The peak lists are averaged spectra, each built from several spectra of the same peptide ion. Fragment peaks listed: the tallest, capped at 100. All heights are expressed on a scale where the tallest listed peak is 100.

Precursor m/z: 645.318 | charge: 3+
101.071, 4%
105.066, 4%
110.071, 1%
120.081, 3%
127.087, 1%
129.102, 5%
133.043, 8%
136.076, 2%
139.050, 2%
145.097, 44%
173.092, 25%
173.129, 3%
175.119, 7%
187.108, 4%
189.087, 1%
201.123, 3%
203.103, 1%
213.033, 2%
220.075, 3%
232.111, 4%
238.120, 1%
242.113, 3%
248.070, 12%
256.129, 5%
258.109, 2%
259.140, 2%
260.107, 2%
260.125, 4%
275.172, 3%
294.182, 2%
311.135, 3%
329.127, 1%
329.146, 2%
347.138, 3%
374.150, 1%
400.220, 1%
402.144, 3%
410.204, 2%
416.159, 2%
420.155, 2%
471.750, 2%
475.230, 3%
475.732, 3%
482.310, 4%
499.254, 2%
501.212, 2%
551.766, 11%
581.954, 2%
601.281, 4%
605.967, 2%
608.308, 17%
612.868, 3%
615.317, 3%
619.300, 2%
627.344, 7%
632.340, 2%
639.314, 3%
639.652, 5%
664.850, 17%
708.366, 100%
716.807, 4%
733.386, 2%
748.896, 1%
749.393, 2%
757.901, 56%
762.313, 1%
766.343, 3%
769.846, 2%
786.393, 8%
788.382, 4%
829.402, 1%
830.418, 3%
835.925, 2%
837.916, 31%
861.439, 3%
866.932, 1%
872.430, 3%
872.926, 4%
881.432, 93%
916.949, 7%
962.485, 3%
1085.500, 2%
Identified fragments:
708.366,y12^2
881.432,y15^2
757.901,y13^2
145.097,a2
837.916,y14^2
173.092,b2
608.308,y10^2
664.850,y11^2
248.070,int(SC[Carbamidomethyl])
551.766,y9^2
786.393,y7
133.043,imm(C(cam))
916.949,y16^2
639.652,precursor-H2O^3+i
187.108,y2
260.125,b3
232.111,int(C[Carbamidomethyl]V-CO)
872.926,y15-NH3^2
402.144,b4-H2O
639.314,precursor-H2O^3
347.138,int(SC[Carbamidomethyl]V)
173.129,int(SL-CO)
201.123,int(SL)
242.113,b3-H2O
220.075,int(SC[Carbamidomethyl]-CO)
872.430,y15-H2O^2
471.750,y8^2
260.107,int(C[Carbamidomethyl]V)
501.212,b5-H2O
420.155,b4
749.393,y13-NH3^2
1085.500,y9-NH3
329.127,int(SC[Carbamidomethyl]V-H2O)
829.402,y14-NH3^2
748.896,y13-H2O^2
ID: TASC[Carbamidomethyl]VSLLC[Carbamidomethyl]RPVC[Carbamidomethyl]SRPA
P(correct): 99%
Modified residues: carbamidomethylation on C4, carbamidomethylation on C9 and carbamidomethylation on C13 | Theoretical neutral mass: 1932.9332 Da | Explained intensity: 80% | Bonds covered: 11 of 16 | Taxon: Homo sapiens | Residues the ladder does not order: P11-R15, P16-A17

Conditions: Sample source (organism): Homo sapiens. The spectra were recorded with HCD fragmentation.